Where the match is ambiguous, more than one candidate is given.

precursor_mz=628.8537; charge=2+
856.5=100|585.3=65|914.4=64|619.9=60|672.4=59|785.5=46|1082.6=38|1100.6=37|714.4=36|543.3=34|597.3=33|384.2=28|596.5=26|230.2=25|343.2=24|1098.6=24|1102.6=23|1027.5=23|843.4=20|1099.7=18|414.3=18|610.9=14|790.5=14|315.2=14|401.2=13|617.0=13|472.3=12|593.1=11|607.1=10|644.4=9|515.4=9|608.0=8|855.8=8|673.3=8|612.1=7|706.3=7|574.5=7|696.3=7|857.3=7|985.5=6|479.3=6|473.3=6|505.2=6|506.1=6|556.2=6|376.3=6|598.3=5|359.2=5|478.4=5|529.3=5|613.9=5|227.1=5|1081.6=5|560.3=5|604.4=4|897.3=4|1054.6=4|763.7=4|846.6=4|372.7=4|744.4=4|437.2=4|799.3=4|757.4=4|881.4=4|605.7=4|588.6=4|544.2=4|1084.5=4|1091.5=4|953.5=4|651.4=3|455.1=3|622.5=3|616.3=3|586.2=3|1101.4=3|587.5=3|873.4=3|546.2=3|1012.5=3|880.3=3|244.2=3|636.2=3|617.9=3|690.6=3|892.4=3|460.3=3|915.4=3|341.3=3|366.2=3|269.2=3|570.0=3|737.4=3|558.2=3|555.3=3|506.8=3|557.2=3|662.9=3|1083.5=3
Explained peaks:
  401.2 y3
  472.3 y4
  585.3 y5
  714.4 y6
  843.4 y7
  914.4 y8
  343.2 b1
  414.3 b2
  543.3 b3
  672.4 b4
  785.5 b5
  856.5 b6
  953.5 b7
  1082.6 b8
  384.2 y3-NH3
  696.3 y6-H2O
  315.2 a1
  515.4 a3
  644.4 a4
  619.9 parent-H2O++
  544.2 b3 13C
  586.2 y5 13C
  673.3 b4 13C
  857.3 b6 13C
  915.4 y8 13C
  1083.5 b8 13C
Candidate sequences:
1) [TMT6plex]-IAEELAPER [high, 99%]
PTMs: a TMT 6/10/11-plex tag on the N-terminus | Error: -3.7 ppm | Backbone bonds with an ion: 8 of 8 | Precursor neutral mass: 1255.693 Da | Residues whose order the peaks leave open: none

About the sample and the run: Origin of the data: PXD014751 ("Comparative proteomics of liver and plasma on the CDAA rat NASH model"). The sample was taken from Rattus norvegicus. Conditions of this sample: strain: Han Wistar (RjHan:WI); time: 12 weeks on diet; diet: CDAA and CSAA animals mixed in one TMT plex. Proteins were subjected to digestion with trypsin. These are CID spectra acquired on Orbitrap Fusion Lumos. Fragment m/z values are accurate only to about 0.5.